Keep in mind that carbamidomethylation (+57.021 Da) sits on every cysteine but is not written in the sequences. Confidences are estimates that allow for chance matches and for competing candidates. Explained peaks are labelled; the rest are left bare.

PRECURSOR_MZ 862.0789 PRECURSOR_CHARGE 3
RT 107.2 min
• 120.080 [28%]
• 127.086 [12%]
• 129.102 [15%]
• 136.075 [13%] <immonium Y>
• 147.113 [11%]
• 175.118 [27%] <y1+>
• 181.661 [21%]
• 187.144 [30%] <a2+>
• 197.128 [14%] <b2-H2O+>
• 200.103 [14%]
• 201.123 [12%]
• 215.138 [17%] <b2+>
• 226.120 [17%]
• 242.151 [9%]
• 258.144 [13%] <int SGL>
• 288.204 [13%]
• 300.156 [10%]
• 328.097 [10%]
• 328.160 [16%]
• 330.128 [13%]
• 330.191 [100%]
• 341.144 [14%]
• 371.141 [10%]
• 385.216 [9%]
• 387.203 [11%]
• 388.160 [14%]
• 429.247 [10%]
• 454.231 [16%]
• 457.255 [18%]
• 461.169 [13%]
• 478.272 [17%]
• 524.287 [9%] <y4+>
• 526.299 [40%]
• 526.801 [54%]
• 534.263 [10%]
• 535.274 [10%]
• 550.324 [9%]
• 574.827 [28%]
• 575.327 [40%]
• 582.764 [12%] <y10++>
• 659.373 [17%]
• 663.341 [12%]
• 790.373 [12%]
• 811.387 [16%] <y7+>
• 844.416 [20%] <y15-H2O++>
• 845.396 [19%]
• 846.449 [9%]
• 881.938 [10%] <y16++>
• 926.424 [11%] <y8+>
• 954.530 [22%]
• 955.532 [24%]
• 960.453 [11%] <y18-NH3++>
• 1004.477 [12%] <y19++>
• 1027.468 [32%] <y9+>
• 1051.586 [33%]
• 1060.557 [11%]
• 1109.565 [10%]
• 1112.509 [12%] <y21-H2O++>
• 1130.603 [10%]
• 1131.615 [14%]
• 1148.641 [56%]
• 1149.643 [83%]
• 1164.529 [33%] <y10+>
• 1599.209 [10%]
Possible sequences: {"TLQSM[Oxidation]ASSGLVDTLHTDTGESVYR": 0.90}
Molecular formula: C107H174N30O42S; Mass error: +1.0 ppm; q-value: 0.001; Protein match: Zinc uptake regulation protein (zur, P9WN85); Residues: 50-73; Observed mass: 2583.215 Da

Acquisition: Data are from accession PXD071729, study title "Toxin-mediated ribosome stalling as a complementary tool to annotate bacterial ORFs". In terms of species, the sample is from Mycobacterium tuberculosis H37Rv. Digest: trypsin. Measurements were performed with Orbitrap Eclipse as the instrument.